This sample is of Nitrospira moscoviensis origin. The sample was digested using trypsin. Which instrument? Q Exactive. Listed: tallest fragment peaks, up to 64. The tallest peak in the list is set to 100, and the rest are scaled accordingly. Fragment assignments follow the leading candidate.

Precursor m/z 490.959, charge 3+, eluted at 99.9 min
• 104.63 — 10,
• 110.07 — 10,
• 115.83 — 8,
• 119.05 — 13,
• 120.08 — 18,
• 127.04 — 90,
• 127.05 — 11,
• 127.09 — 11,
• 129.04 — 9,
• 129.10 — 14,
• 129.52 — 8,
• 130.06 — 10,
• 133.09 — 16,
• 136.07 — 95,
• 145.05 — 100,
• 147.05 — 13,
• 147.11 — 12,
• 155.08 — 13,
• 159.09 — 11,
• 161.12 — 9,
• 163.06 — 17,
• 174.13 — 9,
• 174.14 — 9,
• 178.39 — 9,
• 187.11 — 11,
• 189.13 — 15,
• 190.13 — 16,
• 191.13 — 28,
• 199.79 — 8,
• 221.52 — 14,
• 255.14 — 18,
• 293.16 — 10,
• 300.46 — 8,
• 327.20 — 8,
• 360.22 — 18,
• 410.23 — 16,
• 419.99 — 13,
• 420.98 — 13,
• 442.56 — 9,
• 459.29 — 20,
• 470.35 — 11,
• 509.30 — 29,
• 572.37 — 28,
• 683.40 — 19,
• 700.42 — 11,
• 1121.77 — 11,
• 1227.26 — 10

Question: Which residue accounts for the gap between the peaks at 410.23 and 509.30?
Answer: With a residue mass of 99.07, valine (V) matches the gap of 99.07.

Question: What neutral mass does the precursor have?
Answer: The m/z less the proton mass (1.00728), all multiplied by 3, is 1469.855 Da.

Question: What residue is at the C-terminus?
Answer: K (lysine).

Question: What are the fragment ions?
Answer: 147.11 is y1, 360.22 is y4, 459.29 is y5, 572.37 is y6, 700.42 is y7, 155.08 is b2, 410.23 is b5, 509.30 is b6, 129.10 is y1-H2O, 683.40 is y7-NH3, 127.09 is a2, 327.20 is internal-LVGG, 136.07 is imm. Y

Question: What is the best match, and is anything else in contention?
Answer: GPLAAVVYQLVGGVK
Estimated confidence: 99%
Next best: nothing close